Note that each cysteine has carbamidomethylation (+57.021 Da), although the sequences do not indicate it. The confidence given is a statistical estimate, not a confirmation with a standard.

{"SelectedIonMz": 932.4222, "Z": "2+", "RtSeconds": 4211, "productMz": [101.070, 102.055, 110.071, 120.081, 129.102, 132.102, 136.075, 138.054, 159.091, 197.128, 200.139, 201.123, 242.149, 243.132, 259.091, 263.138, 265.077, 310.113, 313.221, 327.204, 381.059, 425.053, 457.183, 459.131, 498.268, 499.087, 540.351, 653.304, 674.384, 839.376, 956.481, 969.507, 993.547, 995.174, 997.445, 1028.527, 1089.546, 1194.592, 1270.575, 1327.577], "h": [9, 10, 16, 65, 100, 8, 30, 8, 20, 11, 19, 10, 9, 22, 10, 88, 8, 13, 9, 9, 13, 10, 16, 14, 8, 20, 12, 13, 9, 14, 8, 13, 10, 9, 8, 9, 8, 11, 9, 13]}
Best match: GDHFPVWGTCLGFEEL, confident, 99%
Modifications: only the fixed ones
Calculated mass: 1862.8298 Da
Error: +0.0 ppm
Intensity explained: 32%
Organism: Mus musculus
Stretches of unproven order: G1-H3, P5-V6, G8-T9, C10-L11, F13-E15
Peak assignments: 132.102 y1+ +L; 310.113 b3+ +GDH; 457.183 b4+ +F; 653.304 b6+ +PV; 839.376 b7+ +W; 997.445 b9+ +GT; 1270.575 b11+ +CL; 1327.577 b12+ +G; 243.132 y2-H2O+; 102.055 imm E; 110.071 imm H; 120.081 imm F; 159.091 imm W

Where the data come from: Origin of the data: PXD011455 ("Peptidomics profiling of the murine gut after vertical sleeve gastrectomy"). Sample species: Mus musculus. Protease digestion: not performed. The instrument used was Q Exactive.